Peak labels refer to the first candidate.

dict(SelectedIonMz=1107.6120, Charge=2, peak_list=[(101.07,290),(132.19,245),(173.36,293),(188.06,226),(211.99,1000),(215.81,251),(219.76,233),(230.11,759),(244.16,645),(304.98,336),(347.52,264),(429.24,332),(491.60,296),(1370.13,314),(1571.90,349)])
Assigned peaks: y2 +PK (244.16); y4 +GQ (429.24); b2 +QT (230.11); b15 (1571.90); a1 (101.07)
Likeliest peptide: QTALQTSFGINLLALVDGQPK
Confidence in the match: 60%
Close rivals: another sequence or form, 40%

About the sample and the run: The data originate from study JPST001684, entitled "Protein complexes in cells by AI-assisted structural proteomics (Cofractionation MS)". The origin of the sample is Bacillus subtilis subsp. subtilis str. 168. The sample: strain: 168. Digestion was done with trypsin. The experiment used Q Exactive as its mass spectrometer.